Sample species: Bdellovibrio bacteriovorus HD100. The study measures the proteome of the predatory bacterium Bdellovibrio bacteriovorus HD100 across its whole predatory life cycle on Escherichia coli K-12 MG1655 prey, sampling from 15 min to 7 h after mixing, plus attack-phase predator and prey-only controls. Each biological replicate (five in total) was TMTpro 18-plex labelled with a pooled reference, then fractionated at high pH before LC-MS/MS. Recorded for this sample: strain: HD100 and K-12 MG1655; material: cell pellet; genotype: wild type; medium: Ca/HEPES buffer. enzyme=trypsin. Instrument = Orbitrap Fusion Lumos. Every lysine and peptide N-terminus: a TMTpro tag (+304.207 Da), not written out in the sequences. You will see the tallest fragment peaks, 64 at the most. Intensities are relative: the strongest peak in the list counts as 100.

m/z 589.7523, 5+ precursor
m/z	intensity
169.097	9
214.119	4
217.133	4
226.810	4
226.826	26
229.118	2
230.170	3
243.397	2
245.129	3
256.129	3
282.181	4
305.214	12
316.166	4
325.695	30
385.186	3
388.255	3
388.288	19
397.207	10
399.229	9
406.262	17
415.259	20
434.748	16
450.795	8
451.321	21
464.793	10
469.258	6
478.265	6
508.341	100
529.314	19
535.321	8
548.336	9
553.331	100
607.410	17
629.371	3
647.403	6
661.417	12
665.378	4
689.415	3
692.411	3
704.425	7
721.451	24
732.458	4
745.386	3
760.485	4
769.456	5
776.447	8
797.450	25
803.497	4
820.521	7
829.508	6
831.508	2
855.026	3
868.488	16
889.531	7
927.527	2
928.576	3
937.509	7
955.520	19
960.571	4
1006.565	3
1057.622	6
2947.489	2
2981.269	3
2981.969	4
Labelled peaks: y2 508.341 | b2 553.331 | b4 797.450 | y4 721.451 | y1 451.321 | b6 955.520 | y3 607.410 | b1 406.262 | b5 868.488 | tag ion 305.214 | internal LDK 661.417 | internal PALD 397.207 | internal DK 548.336 | internal PA 169.097 | internal DKVE 776.447 | b2-H2O 535.321 | b6-H2O 937.509 | y4-NH3 704.425 | y5 820.521 | internal DKV 647.403 | internal PALDK 829.508 | a4 769.456 | internal LDKV 760.485 | internal VN 214.119 | internal FP-CO 217.133 | internal PAL 282.181 | y5-NH3 803.497 | internal PFA 316.166 | internal ALDK 732.458 | internal PALDKV 928.576 | internal ASP 256.129 | b13^2 1006.565 | internal FP 245.129 | y10^2 855.026 | a6 927.527 | internal LD 229.118
Proposed peptide: TFPFASPALDKVEIVNVGK - fair / TFPFASPALDKVELVNVGK - speculative
Measured neutral mass: 2943.725 Da